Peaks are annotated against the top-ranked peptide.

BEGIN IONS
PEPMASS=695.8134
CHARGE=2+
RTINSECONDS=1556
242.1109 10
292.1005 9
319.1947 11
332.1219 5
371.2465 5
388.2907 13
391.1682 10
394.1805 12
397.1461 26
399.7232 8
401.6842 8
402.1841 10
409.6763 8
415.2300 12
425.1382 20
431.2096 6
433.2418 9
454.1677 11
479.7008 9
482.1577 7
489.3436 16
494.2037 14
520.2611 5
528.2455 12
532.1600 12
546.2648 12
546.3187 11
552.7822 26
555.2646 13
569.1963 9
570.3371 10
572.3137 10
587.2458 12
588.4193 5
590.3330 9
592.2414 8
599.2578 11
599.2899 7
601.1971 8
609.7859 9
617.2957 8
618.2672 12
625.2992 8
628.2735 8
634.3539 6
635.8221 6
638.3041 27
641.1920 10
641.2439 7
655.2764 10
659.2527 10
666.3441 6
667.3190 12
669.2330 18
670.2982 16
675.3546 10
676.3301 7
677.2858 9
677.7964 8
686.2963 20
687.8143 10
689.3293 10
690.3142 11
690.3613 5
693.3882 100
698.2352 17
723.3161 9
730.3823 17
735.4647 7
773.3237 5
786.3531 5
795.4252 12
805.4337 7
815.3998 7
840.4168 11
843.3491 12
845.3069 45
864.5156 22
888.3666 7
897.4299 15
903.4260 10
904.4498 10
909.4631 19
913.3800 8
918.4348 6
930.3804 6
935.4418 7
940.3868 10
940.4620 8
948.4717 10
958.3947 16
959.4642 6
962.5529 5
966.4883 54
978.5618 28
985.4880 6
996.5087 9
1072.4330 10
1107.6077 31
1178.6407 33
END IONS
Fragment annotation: 319.1947 y3, 397.1461 a4, 415.2300 y4-H2O, 425.1382 b4, 433.2418 y4, 454.1677 a5, 479.7008 b9²⁺, 482.1577 b5, 546.3187 y5, 569.1963 b6, 587.2458 b11²⁺, 609.7859 y11²⁺, 638.3041 y12²⁺, 693.3882 y6, 698.2352 b7, 845.3069 b8, 909.4631 y8, 940.3868 b9-H2O, 948.4717 y9-H2O, 958.3947 b9, 966.4883 y9, 1072.4330 b10
Matches:
* DGDHGSEFLNTAK (0.99)
Chemical formula: C58H87N17O23 | Calculated mass: 1389.6161 Da | Precursor mass error: -2.7 ppm | Share of listed intensity explained: 36% | Bond coverage: 10 of 12 | Neutral mass: 1389.612 Da | Cleavage: one end was not made by the enzyme

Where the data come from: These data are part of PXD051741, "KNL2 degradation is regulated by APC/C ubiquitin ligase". Sample source (organism): Arabidopsis thaliana. Conditions of this sample: extract: IgG bead affinity purification, in-gel tryptic digest. For digestion, trypsin was used. MS/MS acquired on maXis.